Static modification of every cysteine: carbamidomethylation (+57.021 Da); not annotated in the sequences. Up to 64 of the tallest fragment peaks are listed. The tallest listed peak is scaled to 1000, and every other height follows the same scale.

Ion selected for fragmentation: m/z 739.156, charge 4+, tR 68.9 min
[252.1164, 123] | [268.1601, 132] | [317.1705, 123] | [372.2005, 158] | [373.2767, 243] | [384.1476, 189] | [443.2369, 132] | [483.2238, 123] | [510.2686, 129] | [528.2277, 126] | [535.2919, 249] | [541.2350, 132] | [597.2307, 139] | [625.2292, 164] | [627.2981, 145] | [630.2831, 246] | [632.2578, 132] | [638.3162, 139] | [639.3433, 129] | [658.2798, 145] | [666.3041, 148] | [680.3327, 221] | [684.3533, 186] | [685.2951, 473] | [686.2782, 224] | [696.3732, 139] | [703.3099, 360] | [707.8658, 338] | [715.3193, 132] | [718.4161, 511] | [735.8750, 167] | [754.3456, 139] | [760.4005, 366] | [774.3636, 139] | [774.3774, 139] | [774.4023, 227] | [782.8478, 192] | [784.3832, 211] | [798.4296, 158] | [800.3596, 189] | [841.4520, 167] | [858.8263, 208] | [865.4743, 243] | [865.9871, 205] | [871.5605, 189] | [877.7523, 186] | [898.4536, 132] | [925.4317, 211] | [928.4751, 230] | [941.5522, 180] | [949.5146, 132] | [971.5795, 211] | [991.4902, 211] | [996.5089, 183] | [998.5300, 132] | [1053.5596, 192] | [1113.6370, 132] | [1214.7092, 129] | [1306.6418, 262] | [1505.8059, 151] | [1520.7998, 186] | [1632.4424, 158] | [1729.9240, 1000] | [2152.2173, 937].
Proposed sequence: EMLGSNAVPIVLPIGAEEDFKGVVDLIK (confidence 90%)
Molecular formula: C134H221N31O41S; Monoisotopic mass: 2952.5882 Da; Backbone bonds with an ion: 7 of 27; Organism: Chryseobacterium nematophagum; Order taken from the database: E1-A7, P9-L12, P13-I14, G15-A16, E17-F20, K21-D25, L26-K28
Fragment annotation:
y3+: 373.2767
b7-H2O+: 685.2951
b7-NH3+: 686.2782
y12++: 696.3732
b7+: 703.3099
y14++: 760.4005
y16++: 865.4743
y8+: 871.5605
y16+: 1729.9240
y20+: 2152.2173

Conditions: Species: Chryseobacterium nematophagum. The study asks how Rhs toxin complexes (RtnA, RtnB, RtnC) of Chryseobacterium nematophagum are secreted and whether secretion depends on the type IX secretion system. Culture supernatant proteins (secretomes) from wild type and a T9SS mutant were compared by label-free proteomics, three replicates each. Conditions of this sample: material: culture supernatant (secreted proteins); time: overnight culture; extract: TCA precipitation. The enzyme used for digestion was trypsin. Analysis was carried out on timsTOF HT.